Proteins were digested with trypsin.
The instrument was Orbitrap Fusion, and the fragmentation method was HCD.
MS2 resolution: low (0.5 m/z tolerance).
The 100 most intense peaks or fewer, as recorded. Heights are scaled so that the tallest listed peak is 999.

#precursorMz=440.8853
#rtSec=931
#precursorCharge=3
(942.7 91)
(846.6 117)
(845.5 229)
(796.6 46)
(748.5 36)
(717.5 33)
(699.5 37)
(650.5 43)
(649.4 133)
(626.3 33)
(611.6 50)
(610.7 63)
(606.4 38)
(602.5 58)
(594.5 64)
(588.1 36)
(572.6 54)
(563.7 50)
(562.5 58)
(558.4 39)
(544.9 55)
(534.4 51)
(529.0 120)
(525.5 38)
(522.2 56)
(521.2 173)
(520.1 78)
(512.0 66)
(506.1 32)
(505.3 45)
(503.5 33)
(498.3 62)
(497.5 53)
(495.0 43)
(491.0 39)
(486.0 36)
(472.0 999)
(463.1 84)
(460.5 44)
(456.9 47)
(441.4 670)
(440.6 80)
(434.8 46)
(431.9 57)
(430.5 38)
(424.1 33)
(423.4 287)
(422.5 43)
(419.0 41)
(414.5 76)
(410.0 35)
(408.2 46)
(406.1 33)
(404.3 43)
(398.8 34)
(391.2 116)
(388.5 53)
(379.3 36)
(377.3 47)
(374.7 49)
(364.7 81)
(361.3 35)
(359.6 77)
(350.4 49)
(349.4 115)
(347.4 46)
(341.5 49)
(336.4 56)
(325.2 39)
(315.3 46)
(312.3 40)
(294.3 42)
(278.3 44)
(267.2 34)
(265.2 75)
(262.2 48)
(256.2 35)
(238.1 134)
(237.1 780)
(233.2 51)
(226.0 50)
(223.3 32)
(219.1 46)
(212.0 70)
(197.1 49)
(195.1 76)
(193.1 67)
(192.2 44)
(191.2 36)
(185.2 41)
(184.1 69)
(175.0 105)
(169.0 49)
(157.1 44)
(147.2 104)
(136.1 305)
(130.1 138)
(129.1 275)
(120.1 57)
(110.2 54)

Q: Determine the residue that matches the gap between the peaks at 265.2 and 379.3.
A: Measured gap 114.1 versus residue mass 114.0: a match to asparagine (N).

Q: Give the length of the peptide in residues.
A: 12 amino acid residues.

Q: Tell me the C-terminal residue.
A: Lysine, written K.

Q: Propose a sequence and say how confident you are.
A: TYNPPVKGDSDK (0.99)

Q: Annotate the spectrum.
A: 147.2 (y1), 262.2 (y2), 349.4 (y3), 521.2 (y5), 649.4 (y6), 748.5 (y7), 845.5 (y8), 423.4 (y8^2), 472.0 (y9^2), 529.0 (y10^2), 265.2 (b2), 379.3 (b3), 463.1 (y9-H2O^2), 237.1 (a2), 136.1 (imm. Y), 522.2 (y5 iso1), 650.5 (y6 iso1), 846.6 (y8 iso1)

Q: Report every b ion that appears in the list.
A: b2 and b3.

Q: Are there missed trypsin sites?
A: 1 missed: after K7.

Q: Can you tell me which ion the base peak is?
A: That's y9^2 at m/z 472.0, in other words the last 9 residues (PPVKGDSDK), charge 2+.

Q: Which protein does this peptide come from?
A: Acetolactate synthase (KEC54_27820, A0AAX3WHF4), residues 184 to 195; it is shared, with other genes numbering 1.